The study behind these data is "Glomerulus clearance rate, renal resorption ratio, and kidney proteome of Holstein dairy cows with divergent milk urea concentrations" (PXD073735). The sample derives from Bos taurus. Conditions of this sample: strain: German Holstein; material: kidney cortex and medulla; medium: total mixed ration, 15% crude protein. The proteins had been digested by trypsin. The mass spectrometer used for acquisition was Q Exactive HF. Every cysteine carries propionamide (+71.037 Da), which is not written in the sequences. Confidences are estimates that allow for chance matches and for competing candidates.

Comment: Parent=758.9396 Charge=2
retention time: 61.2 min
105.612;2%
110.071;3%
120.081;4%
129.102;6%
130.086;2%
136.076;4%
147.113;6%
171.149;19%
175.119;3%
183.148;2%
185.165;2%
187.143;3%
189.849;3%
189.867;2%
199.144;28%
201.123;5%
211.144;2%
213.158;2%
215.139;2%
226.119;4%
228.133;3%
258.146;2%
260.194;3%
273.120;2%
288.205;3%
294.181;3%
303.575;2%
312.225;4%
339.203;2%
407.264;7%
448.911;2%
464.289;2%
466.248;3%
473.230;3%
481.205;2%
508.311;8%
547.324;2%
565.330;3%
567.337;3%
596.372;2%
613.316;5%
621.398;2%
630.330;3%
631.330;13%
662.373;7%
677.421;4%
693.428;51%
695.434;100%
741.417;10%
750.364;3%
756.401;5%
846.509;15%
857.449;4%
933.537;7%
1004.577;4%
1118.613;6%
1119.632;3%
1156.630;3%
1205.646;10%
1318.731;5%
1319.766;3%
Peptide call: VVLSNASPQITFLK
Probability: 0.99
Other contenders: none
Calculated mass: 1515.8661 Da; Precursor mass error: -0.9 ppm; Explained intensity: 33%; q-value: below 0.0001; Measured neutral mass: 1515.865 Da; Order taken from the database: P8-Q9
What each peak is:
147.113 y(1)
260.194 y(2)
407.264 y(3)
508.311 y(4)
621.398 y(5)
846.509 y(7)
933.537 y(8)
1004.577 y(9)
1118.613 y(10)
1205.646 y(11)
1318.731 y(12)
199.144 b(2)
312.225 b(3)
129.102 y(1)-H2O
130.086 y(1)-NH3
171.149 a(2)
273.120 int(SNA)
339.203 int(PQI)
120.081 immonium F